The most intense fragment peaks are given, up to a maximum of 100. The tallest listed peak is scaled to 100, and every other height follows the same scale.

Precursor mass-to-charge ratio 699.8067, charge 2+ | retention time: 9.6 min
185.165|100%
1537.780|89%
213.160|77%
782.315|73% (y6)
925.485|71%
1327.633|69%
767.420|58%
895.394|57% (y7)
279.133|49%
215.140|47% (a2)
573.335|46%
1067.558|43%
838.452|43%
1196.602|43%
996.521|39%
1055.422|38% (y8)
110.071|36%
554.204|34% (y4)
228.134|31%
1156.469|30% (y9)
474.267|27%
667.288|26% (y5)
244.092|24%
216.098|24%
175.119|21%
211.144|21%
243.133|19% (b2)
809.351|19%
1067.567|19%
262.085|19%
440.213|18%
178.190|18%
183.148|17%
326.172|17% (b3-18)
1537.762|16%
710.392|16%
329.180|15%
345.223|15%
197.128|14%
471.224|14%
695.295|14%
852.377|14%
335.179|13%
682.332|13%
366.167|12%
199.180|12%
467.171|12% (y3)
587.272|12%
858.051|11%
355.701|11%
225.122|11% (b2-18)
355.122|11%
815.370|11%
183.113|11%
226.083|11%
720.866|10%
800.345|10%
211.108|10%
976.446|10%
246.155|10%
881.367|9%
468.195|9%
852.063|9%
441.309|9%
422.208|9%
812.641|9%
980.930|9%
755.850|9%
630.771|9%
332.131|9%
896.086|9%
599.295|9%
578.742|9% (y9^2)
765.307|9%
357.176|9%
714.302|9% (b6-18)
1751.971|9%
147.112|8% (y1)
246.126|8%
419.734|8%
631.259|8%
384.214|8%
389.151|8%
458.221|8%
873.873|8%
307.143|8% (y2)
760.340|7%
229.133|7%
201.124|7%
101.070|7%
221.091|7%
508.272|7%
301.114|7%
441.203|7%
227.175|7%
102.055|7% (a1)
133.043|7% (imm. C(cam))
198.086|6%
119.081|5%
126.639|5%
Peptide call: ELTC[Carbamidomethyl]LDLSC[Carbamidomethyl]C[Carbamidomethyl]K
Probability correct: 0.99
Also possible: none close
Modified residues: carbamidomethylation on C4, carbamidomethylation on C9 and carbamidomethylation on C10; Formula: C55H95N15O21S3; Cleavages seen: 9 of 10; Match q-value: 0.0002; Precursor neutral mass: 1397.599 Da
Probably mixed in: VLLNEGANIEDHNENGHTPLMEAASAGHVEVAR/5 at m/z 699.74, with 175.119: y1, 213.160: b2, 246.155: y2, 345.223: y3, 474.267: y4, 573.335: y5, 710.392: y6, 838.452: y8, 925.485: y9, 996.521: y10, 1067.558: y11, 1196.602: y12, 1327.633: y13, 1537.780: y15

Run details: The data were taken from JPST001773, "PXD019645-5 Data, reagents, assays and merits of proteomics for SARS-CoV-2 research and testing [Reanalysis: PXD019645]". Protease for the digest: trypsin. Spectra were acquired on Orbitrap Fusion Lumos.